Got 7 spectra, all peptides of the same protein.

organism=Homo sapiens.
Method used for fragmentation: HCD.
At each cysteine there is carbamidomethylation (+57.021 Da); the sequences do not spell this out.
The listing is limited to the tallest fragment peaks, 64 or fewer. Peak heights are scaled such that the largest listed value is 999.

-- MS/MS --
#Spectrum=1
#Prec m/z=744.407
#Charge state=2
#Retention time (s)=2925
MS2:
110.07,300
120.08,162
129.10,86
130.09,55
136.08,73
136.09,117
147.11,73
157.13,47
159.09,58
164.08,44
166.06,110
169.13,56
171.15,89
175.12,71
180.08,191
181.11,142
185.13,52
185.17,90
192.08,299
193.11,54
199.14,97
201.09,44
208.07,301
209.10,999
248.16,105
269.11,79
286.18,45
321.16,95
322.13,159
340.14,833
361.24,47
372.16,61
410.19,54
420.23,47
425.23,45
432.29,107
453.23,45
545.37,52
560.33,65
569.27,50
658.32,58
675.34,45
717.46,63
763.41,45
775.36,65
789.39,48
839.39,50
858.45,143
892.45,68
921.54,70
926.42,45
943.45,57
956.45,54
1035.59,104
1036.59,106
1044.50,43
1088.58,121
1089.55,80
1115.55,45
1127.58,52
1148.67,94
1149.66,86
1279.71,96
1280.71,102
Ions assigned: y1 +K 147.11; y2 +T 248.16; y3 +L 361.24; y4 +A 432.29; y5 +L 545.37; y7 +TA 717.46; y9 +GF 921.54; y10 +N 1035.59; y11 +I 1148.67; y12 +M 1279.71; b2 +AH 209.10; b3 +M 340.14; b4 +I 453.23; b9 943.45; b11 +LA 1127.58; y1-H2O 129.10; y1-NH3 130.09; b3-H2O 322.13; b9-NH3 926.42; a2 181.11; a4 425.23; AL-CO internal 157.13; AL internal 185.13; HM internal 269.11; TAL internal 286.18; imm H 110.07; imm F 120.08; y10 isotope 1036.59; y12 isotope 1280.71
What it could be:
1) AHMINGFTALALTK	near certain

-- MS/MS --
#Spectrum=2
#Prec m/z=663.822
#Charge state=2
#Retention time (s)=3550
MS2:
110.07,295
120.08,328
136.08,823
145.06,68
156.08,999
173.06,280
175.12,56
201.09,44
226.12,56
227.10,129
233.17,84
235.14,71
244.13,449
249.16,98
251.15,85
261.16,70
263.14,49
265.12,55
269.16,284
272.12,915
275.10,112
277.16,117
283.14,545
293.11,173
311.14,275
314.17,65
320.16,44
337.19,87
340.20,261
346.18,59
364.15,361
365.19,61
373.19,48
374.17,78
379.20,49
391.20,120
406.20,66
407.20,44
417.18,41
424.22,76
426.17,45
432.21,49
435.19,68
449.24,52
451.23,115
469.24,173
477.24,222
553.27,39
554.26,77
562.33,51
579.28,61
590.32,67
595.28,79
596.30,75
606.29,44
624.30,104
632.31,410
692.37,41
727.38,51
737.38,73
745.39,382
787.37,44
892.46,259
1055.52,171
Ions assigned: y1 +H 156.08; y2 +L 269.16; y3 +A 340.20; y4 +E 469.24; y5 +Y 632.31; y6 +L 745.39; y7 +F 892.46; y8 +Y 1055.52; b2 +DG 173.06; b3 +V 272.12; b4 +Y 435.19; y2-H2O 251.15; y4-H2O 451.23; y6-H2O 727.38; b4-H2O 417.18; a2 145.06; a3 244.13; a4 407.20; EA internal 201.09; FL-CO internal 233.17; VY-CO internal 235.14; LY-CO internal 249.16; FL internal 261.16; VY internal 263.14; YE-CO internal 265.12; YE-H2O internal 275.10; LY internal 277.16; YF-CO internal 283.14; YE internal 293.11; YF internal 311.14; EAL internal 314.17; GVY internal 320.16; YEA internal 364.15; LYE internal 406.20; YFL internal 424.22; LYEA internal 477.24; FLYE internal 553.27; imm H 110.07; imm F 120.08; imm Y 136.08
What it could be:
1) DGVYFLYEALH	near certain

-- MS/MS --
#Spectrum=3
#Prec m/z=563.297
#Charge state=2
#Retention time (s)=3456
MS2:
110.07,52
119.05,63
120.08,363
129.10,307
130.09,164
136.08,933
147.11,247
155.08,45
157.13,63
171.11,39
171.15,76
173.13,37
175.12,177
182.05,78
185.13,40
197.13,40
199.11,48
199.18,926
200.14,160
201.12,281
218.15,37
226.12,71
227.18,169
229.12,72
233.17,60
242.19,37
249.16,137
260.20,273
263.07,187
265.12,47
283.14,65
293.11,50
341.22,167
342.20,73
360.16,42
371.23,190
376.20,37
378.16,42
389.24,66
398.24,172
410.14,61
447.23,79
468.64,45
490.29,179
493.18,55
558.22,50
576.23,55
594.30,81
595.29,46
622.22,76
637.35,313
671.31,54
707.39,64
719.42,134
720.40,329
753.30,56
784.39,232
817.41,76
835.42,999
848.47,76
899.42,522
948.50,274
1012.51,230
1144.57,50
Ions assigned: y1 +K 147.11; y2 +I 260.20; y3 +E 389.24; y4 +T 490.29; y5 +F 637.35; y6 +M[Oxidation] 784.39; y7 +D 899.42; y8 +L 1012.51; b2 +IL 227.18; b3 +D 342.20; y1-H2O 129.10; y1-NH3 130.09; y2-H2O 242.19; y3-H2O 371.23; y6-CH4SO 720.40; y7-CH4SO 835.42; y8-CH4SO 948.50; a2 199.18; DM[Oxidation]F internal 410.14; imm F 120.08
What it could be:
1) ILDM[Oxidation]FTEIK	near certain

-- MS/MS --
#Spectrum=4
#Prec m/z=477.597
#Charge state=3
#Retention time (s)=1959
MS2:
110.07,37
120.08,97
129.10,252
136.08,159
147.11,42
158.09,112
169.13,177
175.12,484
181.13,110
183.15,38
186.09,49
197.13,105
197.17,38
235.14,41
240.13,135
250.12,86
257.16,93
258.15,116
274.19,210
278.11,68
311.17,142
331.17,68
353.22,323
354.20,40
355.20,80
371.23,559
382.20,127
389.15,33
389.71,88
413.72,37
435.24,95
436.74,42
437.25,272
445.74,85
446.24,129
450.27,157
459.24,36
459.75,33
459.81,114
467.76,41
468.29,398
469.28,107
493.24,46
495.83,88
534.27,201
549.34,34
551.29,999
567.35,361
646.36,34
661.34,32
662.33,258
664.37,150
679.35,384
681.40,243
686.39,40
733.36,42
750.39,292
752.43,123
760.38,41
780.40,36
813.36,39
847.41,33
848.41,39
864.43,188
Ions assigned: y1 +R 175.12; y2 +V 274.19; y3 +Y 437.25; y4 +N 551.29; y5 +Q 679.35; y6 +A 750.39; y7 +N 864.43; b2 +KE 258.15; b3 +L 371.23; b5 +PV 567.35; b6 +N 681.40; b7 +A 752.43; y1-NH3 158.09; y2-NH3 257.16; y4-NH3 534.27; y5-NH3 662.33; y6-NH3 733.36; y7-NH3 847.41; b2-H2O 240.13; b3-H2O 353.22; b3-NH3 354.20; b4-H2O 450.27; b5-H2O 549.34; b6-NH3 664.37; PV-CO internal 169.13; NA internal 186.09; PV internal 197.13; NY-CO internal 250.12; NY internal 278.11; PVN internal 311.17; imm Y 136.08
What it could be:
1) KELPVNAQNYVR	near certain

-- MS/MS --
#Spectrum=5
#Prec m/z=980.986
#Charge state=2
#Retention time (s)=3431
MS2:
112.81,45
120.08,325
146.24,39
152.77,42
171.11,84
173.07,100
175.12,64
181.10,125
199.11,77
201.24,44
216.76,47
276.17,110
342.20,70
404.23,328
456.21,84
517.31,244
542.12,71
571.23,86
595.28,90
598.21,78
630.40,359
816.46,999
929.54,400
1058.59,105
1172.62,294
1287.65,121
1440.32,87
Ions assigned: y1 +R 175.12; y2 +T 276.17; y3 +Q 404.23; y4 +L 517.31; y5 +L 630.40; y7 +GE 816.46; y8 +I 929.54; y9 +E 1058.59; y10 +N 1172.62; y11 +D 1287.65; IG internal 171.11; PT-H2O internal 181.10; PT internal 199.11; PTEQ internal 456.21; imm F 120.08
What it could be:
1) AFPTEQDNEIGELLQTR	near certain

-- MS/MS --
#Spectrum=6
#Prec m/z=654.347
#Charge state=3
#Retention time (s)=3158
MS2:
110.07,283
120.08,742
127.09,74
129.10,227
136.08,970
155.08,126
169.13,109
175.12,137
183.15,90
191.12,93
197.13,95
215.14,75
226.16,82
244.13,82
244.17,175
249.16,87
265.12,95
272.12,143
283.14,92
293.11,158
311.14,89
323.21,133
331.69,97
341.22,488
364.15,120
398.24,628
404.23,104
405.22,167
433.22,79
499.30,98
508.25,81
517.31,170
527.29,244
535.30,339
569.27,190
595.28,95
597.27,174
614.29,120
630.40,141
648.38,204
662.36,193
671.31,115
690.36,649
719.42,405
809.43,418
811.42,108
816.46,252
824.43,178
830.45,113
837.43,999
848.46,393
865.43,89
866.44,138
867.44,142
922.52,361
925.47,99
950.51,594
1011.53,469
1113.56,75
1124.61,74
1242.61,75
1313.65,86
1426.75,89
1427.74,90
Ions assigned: y2 +PK 244.17; y3 +P 341.22; y4 +G 398.24; y5 +H 535.30; y6 +L 648.38; y7 +A 719.42; y8 +E 848.46; y9 +Y 1011.53; y10 +L 1124.61; b5 527.29; b6 +Y 690.36; b7 +F 837.43; b8 +L 950.51; b9 +Y 1113.56; b10 +E 1242.61; b11 +A 1313.65; b12 +L 1426.75; y1-H2O 129.10; y2-H2O 226.16; y3-H2O 323.21; y8-H2O 830.45; a5 499.30; a6 662.36; a7 809.43; a8 922.52; GP-CO internal 127.09; GP internal 155.08; YE-CO internal 265.12; DGV internal 272.12; YF-CO internal 283.14; YE internal 293.11; YF internal 311.14; YEA internal 364.15; imm H 110.07; imm F 120.08; imm Y 136.08; b12 isotope 1427.74
What it could be:
1) VRDGVYFLYEALHGPPK	near certain

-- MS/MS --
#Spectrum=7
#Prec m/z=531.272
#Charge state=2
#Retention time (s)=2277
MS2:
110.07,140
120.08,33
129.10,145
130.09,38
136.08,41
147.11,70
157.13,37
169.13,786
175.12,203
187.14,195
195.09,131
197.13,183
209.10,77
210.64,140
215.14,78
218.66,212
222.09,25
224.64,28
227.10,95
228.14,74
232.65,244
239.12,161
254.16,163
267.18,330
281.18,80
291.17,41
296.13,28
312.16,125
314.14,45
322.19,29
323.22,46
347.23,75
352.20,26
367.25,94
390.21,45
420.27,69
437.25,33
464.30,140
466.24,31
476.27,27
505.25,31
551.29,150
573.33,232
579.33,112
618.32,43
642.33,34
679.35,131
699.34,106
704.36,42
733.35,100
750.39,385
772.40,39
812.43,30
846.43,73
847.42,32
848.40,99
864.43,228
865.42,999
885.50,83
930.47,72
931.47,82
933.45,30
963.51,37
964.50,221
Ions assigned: y1 +R 175.12; y3 +YV 437.25; y4 +N 551.29; y5 +Q 679.35; y6 +A 750.39; y7 +N[Deamidated] 865.42; y8 +V 964.50; b2 +PV 197.13; b3 +N[Deamidated] 312.16; a2 169.13; imm Y 136.08
What it could be:
1) PVN[Deamidated]AQNYVR	near certain

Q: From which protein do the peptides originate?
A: Adenylosuccinate synthetase isozyme 2 (ADSS2, P30520).

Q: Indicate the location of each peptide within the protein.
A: VRDGVYFLYEALHGPPK (231-247), DGVYFLYEALH (233-243), AFPTEQDNEIGELLQTR (308-324), AHMINGFTALALTK (349-362), ILDMFTEIK (365-373), KELPVNAQNYVR (419-430), PVNAQNYVR (422-430).

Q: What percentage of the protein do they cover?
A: The covered part amounts to 69 of 456 residues (15%).